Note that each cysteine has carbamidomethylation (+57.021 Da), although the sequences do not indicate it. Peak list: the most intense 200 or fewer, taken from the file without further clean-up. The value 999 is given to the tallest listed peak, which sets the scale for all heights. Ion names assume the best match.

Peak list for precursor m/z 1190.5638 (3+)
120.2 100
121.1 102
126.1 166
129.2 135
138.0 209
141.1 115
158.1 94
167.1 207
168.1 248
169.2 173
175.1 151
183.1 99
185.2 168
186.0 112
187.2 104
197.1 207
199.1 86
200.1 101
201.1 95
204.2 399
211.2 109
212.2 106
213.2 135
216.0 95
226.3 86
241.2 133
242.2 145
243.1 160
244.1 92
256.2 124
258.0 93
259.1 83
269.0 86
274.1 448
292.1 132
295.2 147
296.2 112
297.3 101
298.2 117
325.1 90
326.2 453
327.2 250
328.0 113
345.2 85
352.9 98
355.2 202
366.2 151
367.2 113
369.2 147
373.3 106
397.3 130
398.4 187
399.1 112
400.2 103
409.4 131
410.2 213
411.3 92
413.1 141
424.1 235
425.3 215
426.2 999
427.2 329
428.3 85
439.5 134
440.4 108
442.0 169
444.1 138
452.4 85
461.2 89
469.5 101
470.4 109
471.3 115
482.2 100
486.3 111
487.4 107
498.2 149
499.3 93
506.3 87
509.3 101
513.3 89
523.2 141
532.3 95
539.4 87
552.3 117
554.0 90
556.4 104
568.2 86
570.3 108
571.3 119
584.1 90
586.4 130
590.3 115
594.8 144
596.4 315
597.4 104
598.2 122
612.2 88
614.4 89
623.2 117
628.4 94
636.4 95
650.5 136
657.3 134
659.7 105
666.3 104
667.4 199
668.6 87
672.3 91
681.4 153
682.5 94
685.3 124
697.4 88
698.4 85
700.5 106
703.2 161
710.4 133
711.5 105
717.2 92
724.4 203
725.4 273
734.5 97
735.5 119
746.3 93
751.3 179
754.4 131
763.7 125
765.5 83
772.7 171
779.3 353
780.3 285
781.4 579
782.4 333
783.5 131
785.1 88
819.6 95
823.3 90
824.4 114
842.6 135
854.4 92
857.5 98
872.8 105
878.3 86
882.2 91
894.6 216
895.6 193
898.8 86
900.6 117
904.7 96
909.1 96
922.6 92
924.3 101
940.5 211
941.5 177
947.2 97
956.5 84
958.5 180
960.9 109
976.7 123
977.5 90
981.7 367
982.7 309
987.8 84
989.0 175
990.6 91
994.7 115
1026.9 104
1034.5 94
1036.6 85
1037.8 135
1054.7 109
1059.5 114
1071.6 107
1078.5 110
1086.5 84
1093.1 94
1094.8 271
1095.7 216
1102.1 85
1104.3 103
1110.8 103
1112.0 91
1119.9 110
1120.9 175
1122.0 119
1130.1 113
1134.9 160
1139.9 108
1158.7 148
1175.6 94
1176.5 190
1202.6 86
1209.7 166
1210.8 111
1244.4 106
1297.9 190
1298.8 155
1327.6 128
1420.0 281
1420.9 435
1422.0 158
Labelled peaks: none
ID: unknown
Measured neutral mass: 3568.670 Da

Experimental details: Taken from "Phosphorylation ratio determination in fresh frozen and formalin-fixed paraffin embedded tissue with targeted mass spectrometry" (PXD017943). Species sampled: Homo sapiens. Sample details: material: formalin-fixed paraffin-embedded brain tissue; clinical group: glioblastoma multiforme. MS/MS acquired on Orbitrap Fusion Lumos. Fragment m/z values are accurate only to about 0.5.